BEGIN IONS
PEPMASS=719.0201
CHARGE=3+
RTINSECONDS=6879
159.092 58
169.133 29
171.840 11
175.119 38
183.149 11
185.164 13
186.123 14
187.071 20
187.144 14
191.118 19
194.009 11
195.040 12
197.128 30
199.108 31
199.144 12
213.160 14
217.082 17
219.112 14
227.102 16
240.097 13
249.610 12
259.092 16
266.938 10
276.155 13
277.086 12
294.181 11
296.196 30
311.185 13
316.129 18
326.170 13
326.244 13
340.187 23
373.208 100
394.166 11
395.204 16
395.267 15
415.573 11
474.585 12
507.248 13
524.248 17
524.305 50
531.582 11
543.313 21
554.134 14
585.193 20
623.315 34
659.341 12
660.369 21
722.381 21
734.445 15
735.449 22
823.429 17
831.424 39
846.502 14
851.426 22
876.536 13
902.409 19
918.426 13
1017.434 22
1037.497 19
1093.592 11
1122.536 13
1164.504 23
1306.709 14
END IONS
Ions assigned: 373.208 y3; 524.305 b5; 296.196 b3; 197.128 b2; 169.133 a2; 1164.504 y10; 340.187 internal EPL; 1017.434 y9; 543.313 y5; 902.409 y8; 734.445 b7; 395.267 b4; 276.155 y2; 326.170 internal VEP
Possible sequences:
* PVVVEPLEQFDDEDGLPEK | 0.99
Molecular formula: C96H147N21O35
Calculated mass: 2154.0368 Da
Error: +0.8 ppm
Bond coverage: 11 of 18
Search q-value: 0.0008
Species: Dicentrarchus labrax
Measured neutral mass: 2154.038 Da

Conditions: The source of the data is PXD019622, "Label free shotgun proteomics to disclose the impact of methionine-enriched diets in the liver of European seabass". Material from Dicentrarchus labrax was analysed. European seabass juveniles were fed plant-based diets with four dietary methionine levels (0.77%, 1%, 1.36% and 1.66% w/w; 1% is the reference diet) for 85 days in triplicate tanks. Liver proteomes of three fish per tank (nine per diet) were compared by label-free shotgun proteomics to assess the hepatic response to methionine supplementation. Sample details: material: liver; time: 85 days of feeding. enzyme=trypsin. Data were collected on Q Exactive.